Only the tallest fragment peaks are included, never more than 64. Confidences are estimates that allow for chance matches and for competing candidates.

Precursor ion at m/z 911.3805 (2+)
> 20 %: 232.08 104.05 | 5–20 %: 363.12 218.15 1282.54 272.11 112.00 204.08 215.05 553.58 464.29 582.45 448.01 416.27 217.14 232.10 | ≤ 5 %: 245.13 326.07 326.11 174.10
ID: AC[Carbamidomethyl]MIEM[Oxidation]TC[Carbamidomethyl]ETDFVAK
How sure: 0.90
PTMs: carbamidomethylation on C2, oxidation on M6 and carbamidomethylation on C8
Elemental formula: C74H120N18O27S4
Theoretical neutral mass: 1820.7453 Da
Precursor error: +0.6 ppm
Bonds covered: 4 of 14
From protein: Elongation factor Ts (tsf, S6A8Y3)
Position in protein: 70-84
Observed mass: 1820.746 Da
Order not fixed by the main ion series: A1-C2, I4-D11, F12-V13, A14-K15
Assignments: M immonium (104.05), a2 (204.08), int(MI-CO) (217.14), y2 (218.15), b2 (232.08), int(MI) (245.13), b3 (363.12), y4 (464.29)

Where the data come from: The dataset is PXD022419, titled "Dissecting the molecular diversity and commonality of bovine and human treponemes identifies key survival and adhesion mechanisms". Sample details: organism: Treponema pedis; material: cell pellet. Peptides were generated by digestion with trypsin. The instrument was Q Exactive.